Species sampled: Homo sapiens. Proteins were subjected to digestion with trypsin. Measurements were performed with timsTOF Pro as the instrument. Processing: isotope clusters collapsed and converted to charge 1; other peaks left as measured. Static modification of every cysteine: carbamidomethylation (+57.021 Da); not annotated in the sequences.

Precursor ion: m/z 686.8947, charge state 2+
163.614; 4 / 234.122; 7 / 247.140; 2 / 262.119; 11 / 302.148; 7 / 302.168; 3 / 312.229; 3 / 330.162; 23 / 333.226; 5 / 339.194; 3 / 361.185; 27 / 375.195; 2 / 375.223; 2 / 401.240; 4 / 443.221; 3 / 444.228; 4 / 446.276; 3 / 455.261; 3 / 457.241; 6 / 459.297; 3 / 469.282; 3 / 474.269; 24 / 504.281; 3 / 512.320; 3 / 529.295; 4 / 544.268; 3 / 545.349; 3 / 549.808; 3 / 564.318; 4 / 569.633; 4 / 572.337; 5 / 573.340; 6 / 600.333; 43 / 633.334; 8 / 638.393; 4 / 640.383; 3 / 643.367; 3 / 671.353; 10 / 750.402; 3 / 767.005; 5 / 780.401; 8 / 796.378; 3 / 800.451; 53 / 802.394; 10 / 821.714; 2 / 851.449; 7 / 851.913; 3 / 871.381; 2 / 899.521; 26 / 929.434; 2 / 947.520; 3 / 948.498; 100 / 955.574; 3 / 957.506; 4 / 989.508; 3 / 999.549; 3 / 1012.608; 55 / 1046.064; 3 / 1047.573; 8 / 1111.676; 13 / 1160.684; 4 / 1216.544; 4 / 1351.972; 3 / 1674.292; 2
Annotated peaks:
a_2 234.12
b_2 262.12
VLV internal 312.23
b_3 361.19
y_3 375.22
a_4 446.28
b_4-NH3 457.24
FVLV internal 459.30
b_4 474.27
b_5 573.34
y_6 600.33
y_8 800.45
y_9 899.52
y_10 1012.61
y_11 1111.68
Ranking:
1. NFVLVLSPGALDK | 99%
Modified residues: none | Explained intensity: 48% | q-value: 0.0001 | Precursor neutral mass: 1371.775 Da | Residues the ladder does not order: N1-F2, L6-S7, P8-A10, L11-K13